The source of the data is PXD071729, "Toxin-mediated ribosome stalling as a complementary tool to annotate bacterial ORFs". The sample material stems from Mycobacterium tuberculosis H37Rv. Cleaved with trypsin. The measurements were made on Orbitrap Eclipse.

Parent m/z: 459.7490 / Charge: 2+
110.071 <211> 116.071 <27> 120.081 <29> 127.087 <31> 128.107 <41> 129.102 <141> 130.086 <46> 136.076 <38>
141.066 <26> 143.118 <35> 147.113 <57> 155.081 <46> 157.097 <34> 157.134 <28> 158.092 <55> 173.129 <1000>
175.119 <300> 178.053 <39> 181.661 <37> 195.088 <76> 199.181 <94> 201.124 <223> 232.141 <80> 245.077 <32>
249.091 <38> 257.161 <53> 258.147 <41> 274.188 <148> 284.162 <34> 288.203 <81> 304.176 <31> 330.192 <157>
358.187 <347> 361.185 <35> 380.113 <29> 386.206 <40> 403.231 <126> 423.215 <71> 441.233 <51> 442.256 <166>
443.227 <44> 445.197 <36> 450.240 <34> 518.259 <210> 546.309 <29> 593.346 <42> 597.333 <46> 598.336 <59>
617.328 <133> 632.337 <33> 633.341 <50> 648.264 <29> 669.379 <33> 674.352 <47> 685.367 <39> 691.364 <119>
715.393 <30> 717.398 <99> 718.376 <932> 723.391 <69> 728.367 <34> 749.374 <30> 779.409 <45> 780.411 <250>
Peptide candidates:
* TVTVDEVR: 99%
Formula: C38H67N11O15 | Theoretical neutral mass: 917.4818 Da | Matched intensity: 50% | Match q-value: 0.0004 | Protein: Octanoyltransferase (lipB, P9WK83)
Peak assignments:
  158.092 y(1)-NH3
  173.129 a(2)
  175.119 y(1)
  201.124 b(2)
  245.077 int. DE
  257.161 y(2)-NH3
  274.188 y(2)
  284.162 b(3)-H2O
  386.206 y(3)-NH3
  403.231 y(3)
  445.197 int. TVDE
  518.259 y(4)
  617.328 y(5)
  718.376 y(6)